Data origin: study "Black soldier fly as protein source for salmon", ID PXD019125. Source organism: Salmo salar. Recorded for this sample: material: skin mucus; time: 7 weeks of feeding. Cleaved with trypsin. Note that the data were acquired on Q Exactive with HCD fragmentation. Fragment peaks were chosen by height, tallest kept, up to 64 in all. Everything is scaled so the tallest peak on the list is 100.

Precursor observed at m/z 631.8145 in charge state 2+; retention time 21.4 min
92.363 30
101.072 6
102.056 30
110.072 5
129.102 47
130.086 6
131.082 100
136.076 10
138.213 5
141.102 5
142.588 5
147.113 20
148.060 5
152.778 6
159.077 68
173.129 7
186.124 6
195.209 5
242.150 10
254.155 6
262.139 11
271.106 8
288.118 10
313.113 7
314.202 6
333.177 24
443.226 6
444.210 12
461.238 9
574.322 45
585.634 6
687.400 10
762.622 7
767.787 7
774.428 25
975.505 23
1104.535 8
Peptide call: SAESNSILQADK
Est. probability: 99%
Mods: none
Calculated monoisotopic mass: 1261.6150 Da
Cleavages seen: 9 of 11
Observed mass: 1261.614 Da
Annotated peaks: a2 = 131.082, b2 = 159.077, y1-H2O = 129.102, y5 = 574.322, immonium E = 102.056, y7 = 774.428, y3 = 333.177, y9 = 975.505, y1 = 147.113, y4-NH3 = 444.210, y2 = 262.139, b3 = 288.118, y6 = 687.400, int LQ = 242.150, y4 = 461.238, y10 = 1104.535, y1-NH3 = 130.086, y4-H2O = 443.226